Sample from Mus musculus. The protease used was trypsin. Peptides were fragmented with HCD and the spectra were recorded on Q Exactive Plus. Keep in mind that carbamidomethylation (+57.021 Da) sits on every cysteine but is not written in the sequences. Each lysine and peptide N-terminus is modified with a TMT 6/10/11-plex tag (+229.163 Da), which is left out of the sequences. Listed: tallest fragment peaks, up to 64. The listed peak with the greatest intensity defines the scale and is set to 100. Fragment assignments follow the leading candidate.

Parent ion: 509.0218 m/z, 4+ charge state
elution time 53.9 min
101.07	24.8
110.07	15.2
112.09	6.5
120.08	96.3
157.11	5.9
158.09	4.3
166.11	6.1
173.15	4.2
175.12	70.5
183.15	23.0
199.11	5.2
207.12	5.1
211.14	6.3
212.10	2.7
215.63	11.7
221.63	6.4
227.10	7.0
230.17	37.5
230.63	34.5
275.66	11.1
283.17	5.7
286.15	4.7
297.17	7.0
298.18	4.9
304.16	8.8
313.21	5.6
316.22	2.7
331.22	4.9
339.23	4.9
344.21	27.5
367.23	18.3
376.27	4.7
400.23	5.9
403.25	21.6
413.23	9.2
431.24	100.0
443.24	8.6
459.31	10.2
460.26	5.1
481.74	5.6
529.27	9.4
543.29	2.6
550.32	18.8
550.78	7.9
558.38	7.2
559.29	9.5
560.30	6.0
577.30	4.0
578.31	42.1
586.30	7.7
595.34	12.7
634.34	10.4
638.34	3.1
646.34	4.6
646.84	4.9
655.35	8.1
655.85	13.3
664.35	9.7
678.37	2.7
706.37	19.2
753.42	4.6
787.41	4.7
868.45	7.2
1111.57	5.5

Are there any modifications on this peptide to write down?
None to report.

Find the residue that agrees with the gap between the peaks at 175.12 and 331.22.
A gap of 156.10 fits arginine (R), residue mass 156.10.

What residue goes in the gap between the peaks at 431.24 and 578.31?
The observed gap, 147.07, agrees with the residue mass of phenylalanine (F), 147.07.

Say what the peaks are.
175.12: y1 +R; 331.22: y2 +R; 166.11: y2^2; 460.26: y3 +E; 230.63: y3^2; 559.29: y9^2; 664.35: y11^2 +PI; 443.24: y11^3; 344.21: b1 +N; 431.24: b2 +S; 578.31: b3 +F; 706.37: b4 +Q; 787.41: b12^2; 157.11: y1-18; 158.09: y1-17; 313.21: y2-18; 221.63: y3-18^2; 550.78: y9-17^2; 655.35: y11-18^2; 655.85: y11-17^2; 413.23: b2-18; 560.30: b3-18; 316.22: a1; 403.25: a2; 550.32: a3; 678.37: a4; 183.15: int. PI-28; 211.14: int. PI; 286.15: int. ER; 298.18: int. PIS; 101.07: Imm-Q; 112.09: Imm-R-17; 120.08: Imm-F; 230.17: tag ion

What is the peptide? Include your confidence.
- NSFQPISALRDDERR 99%

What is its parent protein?
RNA-binding protein 10 (Rbm10, Q99KG3), residues 671 to 685.